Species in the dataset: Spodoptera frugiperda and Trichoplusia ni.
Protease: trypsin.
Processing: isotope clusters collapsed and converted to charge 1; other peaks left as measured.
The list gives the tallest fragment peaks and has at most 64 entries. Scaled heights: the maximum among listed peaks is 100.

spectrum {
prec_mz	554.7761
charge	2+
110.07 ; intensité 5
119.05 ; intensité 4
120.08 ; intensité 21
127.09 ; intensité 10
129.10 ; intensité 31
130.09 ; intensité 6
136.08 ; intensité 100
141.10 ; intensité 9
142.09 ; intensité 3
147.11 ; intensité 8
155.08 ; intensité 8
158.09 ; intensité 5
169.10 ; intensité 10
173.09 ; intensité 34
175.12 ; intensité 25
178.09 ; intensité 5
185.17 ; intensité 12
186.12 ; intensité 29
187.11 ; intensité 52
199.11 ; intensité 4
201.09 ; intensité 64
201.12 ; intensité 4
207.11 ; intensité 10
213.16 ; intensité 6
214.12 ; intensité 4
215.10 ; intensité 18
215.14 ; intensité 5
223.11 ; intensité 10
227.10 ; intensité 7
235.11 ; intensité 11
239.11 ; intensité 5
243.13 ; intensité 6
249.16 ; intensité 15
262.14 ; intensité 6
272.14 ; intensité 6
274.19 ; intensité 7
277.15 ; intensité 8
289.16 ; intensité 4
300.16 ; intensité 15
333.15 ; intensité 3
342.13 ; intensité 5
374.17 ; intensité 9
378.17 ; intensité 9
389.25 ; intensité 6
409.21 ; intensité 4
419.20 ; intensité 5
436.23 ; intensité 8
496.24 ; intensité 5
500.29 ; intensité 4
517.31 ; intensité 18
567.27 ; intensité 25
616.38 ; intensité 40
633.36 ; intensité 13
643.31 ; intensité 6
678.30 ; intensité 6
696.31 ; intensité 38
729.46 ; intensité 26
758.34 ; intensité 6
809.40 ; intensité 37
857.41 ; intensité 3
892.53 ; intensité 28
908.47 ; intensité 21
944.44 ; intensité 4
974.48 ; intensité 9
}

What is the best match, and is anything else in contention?
1) AEVLEMFNR	0.99

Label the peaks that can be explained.
m/z 201.09: b2
m/z 696.31: y5
m/z 809.40: y6
m/z 173.09: a2
m/z 567.27: y4
m/z 175.12: y1
m/z 908.47: y7
m/z 120.08: imm F
m/z 300.16: b3
m/z 374.17: int LEM
m/z 436.23: y3
m/z 678.30: y5-H2O
m/z 272.14: y2-NH3
m/z 158.09: y1-NH3
m/z 419.20: y3-NH3
m/z 289.16: y2

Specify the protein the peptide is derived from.
Uncharacterized protein LOC118277469 isoform X1 (LOC118277469, A0A9R0EX24, Spodoptera frugiperda), residues 1940 to 1948 (other genes whose proteins hold it: 2).

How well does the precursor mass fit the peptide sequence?
Referenced to the computed m/z of 554.7764, the error is -0.6 ppm.

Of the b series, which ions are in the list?
b2 and b3.